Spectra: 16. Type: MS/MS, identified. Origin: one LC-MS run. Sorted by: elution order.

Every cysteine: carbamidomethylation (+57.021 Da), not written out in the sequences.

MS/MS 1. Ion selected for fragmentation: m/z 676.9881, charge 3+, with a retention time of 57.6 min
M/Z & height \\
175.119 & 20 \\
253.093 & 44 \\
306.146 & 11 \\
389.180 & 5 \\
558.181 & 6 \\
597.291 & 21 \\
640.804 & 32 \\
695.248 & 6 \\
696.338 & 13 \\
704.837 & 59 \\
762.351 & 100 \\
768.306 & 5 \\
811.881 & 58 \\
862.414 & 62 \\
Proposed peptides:
1. TGFTVDQSPTNNHDRSPR - fairly confident, 90%
Chemical formula: C83H129N29O31
Intensity explained: 93%
Bonds covered: 7 of 17
Peak annotations: 175.119 -> y1+ +R, 597.291 -> y10++, 640.804 -> y11++ +S, 704.837 -> y12++ +Q, 762.351 -> y13++ +D, 811.881 -> y14++ +V, 862.414 -> y15++ +T, 306.146 -> b3+ +TGF, 389.180 -> b4-H2O+, 253.093 -> int HD

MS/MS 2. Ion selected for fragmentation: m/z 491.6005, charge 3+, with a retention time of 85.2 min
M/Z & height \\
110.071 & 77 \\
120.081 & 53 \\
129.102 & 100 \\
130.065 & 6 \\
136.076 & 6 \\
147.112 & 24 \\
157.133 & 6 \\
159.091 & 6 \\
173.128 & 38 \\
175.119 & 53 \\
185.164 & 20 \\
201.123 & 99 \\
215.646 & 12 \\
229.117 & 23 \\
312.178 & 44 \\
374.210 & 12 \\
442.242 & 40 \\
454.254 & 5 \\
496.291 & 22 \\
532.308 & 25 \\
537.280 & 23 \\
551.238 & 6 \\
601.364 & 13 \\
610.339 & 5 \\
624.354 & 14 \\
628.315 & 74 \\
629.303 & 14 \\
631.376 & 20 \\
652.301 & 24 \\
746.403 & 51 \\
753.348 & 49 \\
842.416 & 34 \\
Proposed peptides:
1. GRVEWVDVDAAKK - confident, 99%
Chemical formula: C65H105N19O20
Intensity explained: 37%
Bonds covered: 6 of 12
Peak annotations: 147.112 -> y1+ +K, 532.308 -> y5+, 631.376 -> y6+ +V, 746.403 -> y7+ +D, 442.242 -> b4+, 628.315 -> b5+ +W, 842.416 -> b7+ +VD, 129.102 -> y1-H2O+, 159.091 -> imm W

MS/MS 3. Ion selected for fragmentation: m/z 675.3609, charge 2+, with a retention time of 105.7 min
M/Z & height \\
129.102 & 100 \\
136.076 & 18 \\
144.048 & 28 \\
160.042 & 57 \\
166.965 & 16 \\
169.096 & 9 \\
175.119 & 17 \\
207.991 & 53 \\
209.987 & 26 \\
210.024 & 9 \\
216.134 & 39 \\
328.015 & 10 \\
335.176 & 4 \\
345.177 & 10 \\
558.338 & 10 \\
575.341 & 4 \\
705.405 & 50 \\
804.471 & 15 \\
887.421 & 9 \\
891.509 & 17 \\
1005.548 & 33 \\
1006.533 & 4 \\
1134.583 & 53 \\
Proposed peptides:
1. SKENSVFALAQR - confident, 99%
Chemical formula: C58H96N18O19
Intensity explained: 41%
Bonds covered: 7 of 11
Peak annotations: 175.119 -> y1+ +R, 558.338 -> y5+, 705.405 -> y6+ +F, 804.471 -> y7+ +V, 891.509 -> y8+ +S, 1005.548 -> y9+ +N, 1134.583 -> y10+ +E, 216.134 -> b2+ +SK, 345.177 -> b3+ +E

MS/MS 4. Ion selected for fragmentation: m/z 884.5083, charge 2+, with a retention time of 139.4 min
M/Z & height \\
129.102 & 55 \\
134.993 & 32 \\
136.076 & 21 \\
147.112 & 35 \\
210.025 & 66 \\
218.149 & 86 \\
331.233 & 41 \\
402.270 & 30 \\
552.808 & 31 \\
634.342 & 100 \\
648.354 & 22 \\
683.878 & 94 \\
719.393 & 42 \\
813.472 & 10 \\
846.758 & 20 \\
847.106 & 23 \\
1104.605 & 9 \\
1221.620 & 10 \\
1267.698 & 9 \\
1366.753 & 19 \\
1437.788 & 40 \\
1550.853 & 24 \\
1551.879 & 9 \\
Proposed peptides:
1. AAPVQERIPAAYVALAK - fairly confident, 90%
Chemical formula: C81H134N22O22
Intensity explained: 78%
Bonds covered: 7 of 16
Peak annotations: 147.112 -> y1+ +K, 218.149 -> y2+ +A, 331.233 -> y3+ +L, 402.270 -> y4+ +A, 813.472 -> y15++, 1104.605 -> b11+, 552.808 -> b11++, 1267.698 -> b12+ +Y, 634.342 -> b12++, 1366.753 -> b13+ +V, 683.878 -> b13++, 1437.788 -> b14+ +A, 719.393 -> b14++, 1550.853 -> b15+ +L, 129.102 -> y1-H2O+, 136.076 -> imm Y

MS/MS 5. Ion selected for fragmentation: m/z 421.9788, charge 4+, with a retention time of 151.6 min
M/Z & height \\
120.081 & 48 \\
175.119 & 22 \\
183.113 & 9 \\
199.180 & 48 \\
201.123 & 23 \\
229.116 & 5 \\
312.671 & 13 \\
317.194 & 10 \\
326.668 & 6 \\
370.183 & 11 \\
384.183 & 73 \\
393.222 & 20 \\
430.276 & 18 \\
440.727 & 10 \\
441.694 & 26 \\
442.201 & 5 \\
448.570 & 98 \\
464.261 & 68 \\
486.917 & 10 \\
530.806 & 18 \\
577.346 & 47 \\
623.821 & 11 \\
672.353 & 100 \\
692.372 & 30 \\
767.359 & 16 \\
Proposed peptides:
1. LLDPNRFHDLAAFR - confident, 99%
Chemical formula: C77H117N23O20
Intensity explained: 73%
Bonds covered: 8 of 13
Peak annotations: 175.119 -> y1+ +R, 393.222 -> y3+ +AF, 464.261 -> y4+ +A, 577.346 -> y5+ +L, 692.372 -> y6+ +D, 623.821 -> y10++, 672.353 -> y11++ +P, 448.570 -> y11+++, 486.917 -> y12+++ +D, 199.180 -> a2+, 201.123 -> int LD-CO, 229.116 -> int LD, 767.359 -> int PNRFHD, 120.081 -> imm F

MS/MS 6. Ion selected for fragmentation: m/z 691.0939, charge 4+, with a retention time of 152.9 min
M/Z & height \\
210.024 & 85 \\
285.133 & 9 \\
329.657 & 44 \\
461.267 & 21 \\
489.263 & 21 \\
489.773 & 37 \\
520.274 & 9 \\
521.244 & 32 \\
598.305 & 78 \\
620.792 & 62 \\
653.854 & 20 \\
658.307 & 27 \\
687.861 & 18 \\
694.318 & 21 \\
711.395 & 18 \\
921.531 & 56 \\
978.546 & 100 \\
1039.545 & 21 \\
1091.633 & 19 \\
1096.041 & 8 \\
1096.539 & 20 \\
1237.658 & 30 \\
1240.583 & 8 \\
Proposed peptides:
1. LRHLEQAELFHFPLDDAAHQSMR - fairly confident, 90%
Chemical formula: C122H185N37O35S
Intensity explained: 34%
Bonds covered: 6 of 22
Peak annotations: 521.244 -> y4+, 658.307 -> y5+ +H, 329.657 -> y5++, 1240.583 -> y11+, 620.792 -> y11++, 694.318 -> y12++ +F, 489.263 -> b8++, 1237.658 -> b10+ +LF, 687.861 -> b11++ +H

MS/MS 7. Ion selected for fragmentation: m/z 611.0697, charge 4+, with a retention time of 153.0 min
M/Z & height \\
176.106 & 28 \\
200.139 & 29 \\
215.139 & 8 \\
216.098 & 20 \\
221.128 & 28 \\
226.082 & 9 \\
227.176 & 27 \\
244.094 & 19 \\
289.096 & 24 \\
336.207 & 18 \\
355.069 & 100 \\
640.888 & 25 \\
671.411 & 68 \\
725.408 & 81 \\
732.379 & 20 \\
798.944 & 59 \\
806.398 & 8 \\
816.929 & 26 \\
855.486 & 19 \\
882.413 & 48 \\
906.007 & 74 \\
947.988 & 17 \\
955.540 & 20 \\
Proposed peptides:
1. NECQVTLFPRPADIEPLKADK - fairly confident, 90%
Chemical formula: C107H173N29O34S
Intensity explained: 58%
Bonds covered: 7 of 20
Peak annotations: 671.411 -> y6+, 336.207 -> y6++, 725.408 -> y13++, 798.944 -> y14++ +F, 855.486 -> y15++ +L, 906.007 -> y16++ +T, 955.540 -> y17++ +V, 244.094 -> b2+ +NE, 226.082 -> b2-H2O+, 216.098 -> a2+, 200.139 -> int KA, 215.139 -> int TL, 289.096 -> int CQ

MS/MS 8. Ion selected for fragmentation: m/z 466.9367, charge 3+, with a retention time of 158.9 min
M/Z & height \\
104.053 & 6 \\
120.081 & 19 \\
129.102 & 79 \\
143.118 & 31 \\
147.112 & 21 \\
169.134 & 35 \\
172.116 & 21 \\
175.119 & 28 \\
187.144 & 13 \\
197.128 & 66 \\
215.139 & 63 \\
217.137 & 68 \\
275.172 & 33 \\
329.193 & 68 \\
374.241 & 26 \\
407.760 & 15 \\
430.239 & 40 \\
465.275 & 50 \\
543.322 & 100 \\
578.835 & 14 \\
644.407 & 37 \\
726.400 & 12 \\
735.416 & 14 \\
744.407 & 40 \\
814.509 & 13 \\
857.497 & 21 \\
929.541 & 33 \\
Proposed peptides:
1. ELAGVDGLDLLRK - confident, 99%
Chemical formula: C61H107N17O20
Intensity explained: 44%
Bonds covered: 6 of 12
Peak annotations: 147.112 -> y1+ +K, 644.407 -> y5+, 814.509 -> y7+ +GL, 407.760 -> y7++, 929.541 -> y8+ +D, 465.275 -> y8++, 543.322 -> y10++ +GV, 578.835 -> y11++ +A, 129.102 -> y1-H2O+, 215.139 -> a2+

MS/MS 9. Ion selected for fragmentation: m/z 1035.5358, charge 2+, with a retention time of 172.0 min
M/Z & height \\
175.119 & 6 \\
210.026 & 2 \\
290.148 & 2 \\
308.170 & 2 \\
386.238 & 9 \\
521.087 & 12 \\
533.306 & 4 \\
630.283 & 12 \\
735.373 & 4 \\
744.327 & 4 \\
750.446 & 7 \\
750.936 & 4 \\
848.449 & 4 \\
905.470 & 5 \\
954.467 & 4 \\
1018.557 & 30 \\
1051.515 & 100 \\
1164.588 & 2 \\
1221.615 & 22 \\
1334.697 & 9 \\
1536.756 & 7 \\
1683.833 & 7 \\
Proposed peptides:
1. SGKLFSDIGLPPINPQDDR selected as M+1 - fairly confident, 90%
Chemical formula: C91H145N25O30
Intensity explained: 89%
Bonds covered: 11 of 18
Peak annotations: 175.119 -> y1+ +R, 290.148 -> y2+ +D, 630.283 -> y5+ +PQD, 744.327 -> y6+ +N, 954.467 -> y8+ +PI, 1051.515 -> y9+ +P, 1164.588 -> y10+ +L, 1221.615 -> y11+ +G, 1334.697 -> y12+ +I, 1536.756 -> y14+ +SD, 1683.833 -> y15+ +F, 386.238 -> b4+, 533.306 -> b5+ +F, 735.373 -> b7+ +SD, 848.449 -> b8+ +I, 905.470 -> b9+ +G, 1018.557 -> b10+ +L

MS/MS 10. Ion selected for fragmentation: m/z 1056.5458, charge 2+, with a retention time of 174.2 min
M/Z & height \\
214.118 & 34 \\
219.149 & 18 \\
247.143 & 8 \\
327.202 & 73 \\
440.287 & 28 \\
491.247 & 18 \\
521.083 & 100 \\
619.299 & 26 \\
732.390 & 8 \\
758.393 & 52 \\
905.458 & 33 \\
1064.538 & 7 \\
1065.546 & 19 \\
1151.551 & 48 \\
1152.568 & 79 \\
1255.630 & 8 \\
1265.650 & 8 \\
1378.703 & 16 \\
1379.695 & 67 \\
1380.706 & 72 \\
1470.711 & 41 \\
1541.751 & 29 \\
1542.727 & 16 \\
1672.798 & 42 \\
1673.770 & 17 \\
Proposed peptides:
1. NVLIMAGGTGGHVFPALACAR - fairly confident, 90%
Chemical formula: C92H150N28O25S2
Intensity explained: 39%
Bonds covered: 8 of 20
Peak annotations: 758.393 -> y7+, 905.458 -> y8+ +F, 1255.630 -> y12+, 1470.711 -> y15+ +GGT, 1541.751 -> y16+ +A, 1672.798 -> y17+ +M, 214.118 -> b2+ +NV, 327.202 -> b3+ +L, 440.287 -> b4+ +I

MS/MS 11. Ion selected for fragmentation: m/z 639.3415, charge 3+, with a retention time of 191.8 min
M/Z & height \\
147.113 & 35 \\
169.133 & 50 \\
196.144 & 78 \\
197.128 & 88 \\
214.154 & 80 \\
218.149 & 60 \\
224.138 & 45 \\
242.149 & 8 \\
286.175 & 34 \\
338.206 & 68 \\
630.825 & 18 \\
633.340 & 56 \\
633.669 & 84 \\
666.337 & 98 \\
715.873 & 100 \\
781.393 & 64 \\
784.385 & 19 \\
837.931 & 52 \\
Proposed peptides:
1. QLLMVAGFDRYYQIAK - fairly confident, 90%
Chemical formula: C89H138N22O23S
Intensity explained: 76%
Bonds covered: 7 of 15
Peak annotations: 147.113 -> y1+ +K, 218.149 -> y2+ +A, 630.825 -> y10++, 666.337 -> y11++ +A, 715.873 -> y12++ +V, 781.393 -> y13++ +M, 837.931 -> y14++ +L, 242.149 -> b2+ +QL, 224.138 -> b2-H2O+, 338.206 -> b3-NH3+, 784.385 -> b13-H2O++, 214.154 -> a2+, 633.340 -> prec-H2O+++, 633.669 -> prec-NH3+++

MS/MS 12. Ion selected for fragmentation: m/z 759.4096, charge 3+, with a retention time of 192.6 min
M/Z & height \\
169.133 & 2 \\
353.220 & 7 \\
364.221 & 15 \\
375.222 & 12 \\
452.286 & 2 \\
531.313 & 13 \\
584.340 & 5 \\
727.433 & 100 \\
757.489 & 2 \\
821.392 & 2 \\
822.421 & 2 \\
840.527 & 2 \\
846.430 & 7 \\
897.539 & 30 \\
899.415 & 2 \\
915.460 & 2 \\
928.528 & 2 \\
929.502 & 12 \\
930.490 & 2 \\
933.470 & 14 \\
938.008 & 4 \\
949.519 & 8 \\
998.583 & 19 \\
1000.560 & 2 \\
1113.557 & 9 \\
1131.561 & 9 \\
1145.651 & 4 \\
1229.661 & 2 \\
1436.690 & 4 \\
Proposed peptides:
1. KVDIGAFDSPTFTGLPVGVVEK - fairly confident, 90%
Chemical formula: C105H166N24O32
Intensity explained: 87%
Bonds covered: 10 of 21
Peak annotations: 375.222 -> y3+ +VEK, 531.313 -> y5+ +GV, 727.433 -> y7+ +PV, 364.221 -> y7++, 840.527 -> y8+ +L, 897.539 -> y9+ +G, 998.583 -> y10+ +T, 1145.651 -> y11+ +F, 584.340 -> b6+, 846.430 -> b8+ +FD, 933.470 -> b9+ +S, 1131.561 -> b11+ +PT, 1436.690 -> b14+ +FTG, 1229.661 -> y12-NH3+, 915.460 -> b9-H2O+, 1113.557 -> b11-H2O+, 353.220 -> int PVGV, 452.286 -> int PVGVV

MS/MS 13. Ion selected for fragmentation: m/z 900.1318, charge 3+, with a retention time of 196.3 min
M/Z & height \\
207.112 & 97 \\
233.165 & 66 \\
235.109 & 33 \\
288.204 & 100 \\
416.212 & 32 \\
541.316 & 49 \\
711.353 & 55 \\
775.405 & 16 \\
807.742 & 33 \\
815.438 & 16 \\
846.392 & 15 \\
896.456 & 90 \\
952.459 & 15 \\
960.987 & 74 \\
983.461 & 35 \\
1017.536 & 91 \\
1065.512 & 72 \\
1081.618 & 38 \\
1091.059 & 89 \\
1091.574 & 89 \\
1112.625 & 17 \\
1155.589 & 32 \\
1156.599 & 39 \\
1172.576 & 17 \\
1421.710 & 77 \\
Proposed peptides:
1. LFQEFLELEKPDLIHFHCVQR - fairly confident, 90%
Chemical formula: C125H188N32O33S
Intensity explained: 51%
Bonds covered: 9 of 20
Peak annotations: 846.392 -> y6+, 983.461 -> y7+ +H, 1421.710 -> y11+, 711.353 -> y11++, 775.405 -> y12++ +K, 896.456 -> y14++ +LE, 960.987 -> y15++ +E, 1017.536 -> y16++ +L, 1091.059 -> y17++ +F, 1155.589 -> y18++ +E, 952.459 -> y15-NH3++, 233.165 -> a2+

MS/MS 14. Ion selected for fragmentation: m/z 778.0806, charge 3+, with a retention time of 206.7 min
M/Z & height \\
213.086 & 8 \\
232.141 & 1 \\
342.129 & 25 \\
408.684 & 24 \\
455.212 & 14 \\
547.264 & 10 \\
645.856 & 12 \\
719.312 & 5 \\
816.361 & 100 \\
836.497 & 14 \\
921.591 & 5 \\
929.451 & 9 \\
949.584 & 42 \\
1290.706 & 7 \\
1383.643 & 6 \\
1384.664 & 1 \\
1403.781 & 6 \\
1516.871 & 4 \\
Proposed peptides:
1. LLLRDPQLPDELLPGDWEGR - fairly confident, 90%
Chemical formula: C105H166N28O32
Intensity explained: 99%
Bonds covered: 8 of 19
Peak annotations: 232.141 -> y2+ +GR, 547.264 -> y4+ +WE, 719.312 -> y6+ +GD, 816.361 -> y7+ +P, 408.684 -> y7++, 929.451 -> y8+ +L, 1383.643 -> y12+, 836.497 -> b7+, 949.584 -> b8+ +L, 1290.706 -> b11+ +PDE, 645.856 -> b11++, 1403.781 -> b12+ +L, 1516.871 -> b13+ +L, 921.591 -> a8+, 213.086 -> int DP, 342.129 -> int PDE, 455.212 -> int LPDE

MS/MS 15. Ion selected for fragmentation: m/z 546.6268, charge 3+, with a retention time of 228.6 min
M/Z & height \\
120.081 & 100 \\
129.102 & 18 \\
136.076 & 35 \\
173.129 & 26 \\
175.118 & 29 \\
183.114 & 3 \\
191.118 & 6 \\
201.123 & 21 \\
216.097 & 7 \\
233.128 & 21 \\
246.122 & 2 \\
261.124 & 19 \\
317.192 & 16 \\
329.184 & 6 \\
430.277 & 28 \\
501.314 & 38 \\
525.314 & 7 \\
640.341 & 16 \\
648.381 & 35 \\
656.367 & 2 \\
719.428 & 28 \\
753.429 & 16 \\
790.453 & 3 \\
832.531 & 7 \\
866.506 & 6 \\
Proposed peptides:
1. VSNALEYAAAFAIAAR - fairly confident, 90%
Chemical formula: C74H116N20O22
Intensity explained: 57%
Bonds covered: 6 of 15
Peak annotations: 175.118 -> y1+ +R, 317.192 -> y3+ +AA, 430.277 -> y4+ +I, 501.314 -> y5+ +A, 648.381 -> y6+ +F, 790.453 -> y8+ +AA, 120.081 -> imm F, 136.076 -> imm Y

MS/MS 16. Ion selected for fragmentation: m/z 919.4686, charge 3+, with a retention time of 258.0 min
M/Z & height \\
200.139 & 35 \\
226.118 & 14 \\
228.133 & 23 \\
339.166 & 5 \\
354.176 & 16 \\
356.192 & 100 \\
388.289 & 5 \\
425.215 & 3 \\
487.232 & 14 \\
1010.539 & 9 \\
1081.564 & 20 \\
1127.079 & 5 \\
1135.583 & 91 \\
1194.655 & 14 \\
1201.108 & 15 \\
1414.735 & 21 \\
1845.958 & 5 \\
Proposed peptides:
1. NLQMPQQAGFNLGYIAYNVMDKIK - fairly confident, 90%
Chemical formula: C124H194N32O35S2
Intensity explained: 100%
Bonds covered: 9 of 23
Peak annotations: 388.289 -> y3+ +KIK, 1010.539 -> y8+, 1081.564 -> y9+ +A, 1194.655 -> y10+ +I, 1414.735 -> y12+ +GY, 1845.958 -> y16+, 1135.583 -> y20++, 1201.108 -> y21++ +M, 228.133 -> b2+ +NL, 356.192 -> b3+ +Q, 487.232 -> b4+ +M, 1127.079 -> y20-NH3++, 339.166 -> b3-NH3+, 200.139 -> a2+, 226.118 -> int PQ, 354.176 -> int PQQ, 425.215 -> int PQQA

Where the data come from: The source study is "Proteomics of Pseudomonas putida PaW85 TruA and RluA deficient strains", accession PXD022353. Species of origin: Pseudomonas putida KT2440. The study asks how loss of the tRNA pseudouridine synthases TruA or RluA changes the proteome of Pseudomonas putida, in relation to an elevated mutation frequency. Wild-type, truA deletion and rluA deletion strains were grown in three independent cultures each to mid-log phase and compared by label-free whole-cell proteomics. The sample: strain: PaW85 (KT2440 isogenic); material: whole cells; genotype: truA deletion; medium: M9 glucose + casamino acids; time: mid-log phase. Digestion: trypsin. The mass spectrometer was LTQ Orbitrap XL.